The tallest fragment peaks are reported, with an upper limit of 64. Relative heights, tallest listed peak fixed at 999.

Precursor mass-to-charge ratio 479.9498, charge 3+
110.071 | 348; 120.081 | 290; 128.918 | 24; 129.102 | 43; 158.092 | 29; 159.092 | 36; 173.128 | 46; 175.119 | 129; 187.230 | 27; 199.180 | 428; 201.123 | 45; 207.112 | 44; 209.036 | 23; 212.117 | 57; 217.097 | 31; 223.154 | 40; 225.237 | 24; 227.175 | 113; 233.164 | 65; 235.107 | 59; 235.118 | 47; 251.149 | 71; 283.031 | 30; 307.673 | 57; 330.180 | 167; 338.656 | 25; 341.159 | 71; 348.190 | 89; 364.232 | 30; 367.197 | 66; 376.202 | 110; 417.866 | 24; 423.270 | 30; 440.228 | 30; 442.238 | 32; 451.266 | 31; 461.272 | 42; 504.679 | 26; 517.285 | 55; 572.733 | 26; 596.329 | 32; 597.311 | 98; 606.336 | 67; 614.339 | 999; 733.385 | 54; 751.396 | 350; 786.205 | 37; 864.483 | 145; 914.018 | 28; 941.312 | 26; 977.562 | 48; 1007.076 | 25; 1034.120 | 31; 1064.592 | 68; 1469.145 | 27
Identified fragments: y1 +R (175.119), y4 +GWV (517.285), y5 +P (614.339), y5²⁺ (307.673), y6 +H (751.396), y6²⁺ (376.202), y7 +L (864.483), y8 +L (977.562), y9 +S (1064.592), y10²⁺ +F (606.336), b2 +IL (227.175), b4 +FS (461.272), y1-NH3 (158.092), y5-NH3 (597.311), a2 (199.180), int(SL-CO) (173.128), int(SL) (201.123), int(FS-CO) (207.112), int(FS-H2O) (217.097), int(LH-CO) (223.154), int(FS) (235.107), int(HP) (235.118), int(LH) (251.149), int(LFS-H2O) (330.180), int(PGW) (341.159), int(LFS) (348.190), int(LLH) (364.232), int(PGWV) (440.228), int(SLLH) (451.266), H immonium (110.071), F immonium (120.081), W immonium (159.092)
Candidates, best first: {"ILFSLLHPGWVR": 0.99}
Calculated monoisotopic mass: 1436.8292 Da | Mass error: -1.2 ppm | Intensity explained: 84% | Backbone bonds with an ion: 8 of 11 | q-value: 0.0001 | Neutral mass: 1436.828 Da | Residues the ladder does not order: G9-V11

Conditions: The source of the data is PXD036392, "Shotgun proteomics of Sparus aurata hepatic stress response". Species: Sparus aurata. Recorded for this sample: material: liver; trial: overcrowding; time: 54 days. Protease for the digest: trypsin. Instrument used: Q Exactive.